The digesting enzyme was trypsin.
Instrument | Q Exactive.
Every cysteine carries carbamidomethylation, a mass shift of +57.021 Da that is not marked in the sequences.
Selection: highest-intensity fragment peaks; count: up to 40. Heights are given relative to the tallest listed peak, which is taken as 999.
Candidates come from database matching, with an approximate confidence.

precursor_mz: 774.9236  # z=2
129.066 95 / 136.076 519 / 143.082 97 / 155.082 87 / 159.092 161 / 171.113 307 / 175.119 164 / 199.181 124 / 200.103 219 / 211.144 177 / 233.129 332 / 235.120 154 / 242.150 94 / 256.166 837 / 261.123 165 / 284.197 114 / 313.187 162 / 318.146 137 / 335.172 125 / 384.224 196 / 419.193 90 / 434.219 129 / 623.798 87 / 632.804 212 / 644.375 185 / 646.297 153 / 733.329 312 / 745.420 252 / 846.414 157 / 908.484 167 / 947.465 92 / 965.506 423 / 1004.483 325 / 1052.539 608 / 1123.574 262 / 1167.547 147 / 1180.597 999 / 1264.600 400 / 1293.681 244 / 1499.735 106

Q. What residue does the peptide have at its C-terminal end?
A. R (arginine).

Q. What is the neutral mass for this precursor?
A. 1547.833 Da, i.e. (m/z − 1.00728) × 2.

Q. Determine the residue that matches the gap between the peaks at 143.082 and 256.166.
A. Spacing 113.084 -> leucine or isoleucine (L/I), residue mass 113.084.

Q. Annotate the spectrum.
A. 175.12 (y1+ +R); 644.38 (y6+); 745.42 (y7+ +T); 908.48 (y8+ +Y); 965.51 (y9+ +G); 1052.54 (y10+ +S); 1123.57 (y11+ +A); 1180.60 (y12+ +G); 1293.68 (y13+ +L); 143.08 (b2+ +AA); 256.17 (b3+ +I); 129.07 (internal-GA); 171.11 (internal-LG); 242.15 (internal-LGA); 284.20 (internal-ILG); 136.08 (immonium Y)

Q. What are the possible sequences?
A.
* AAILGASGYTGAELVR, probability 99%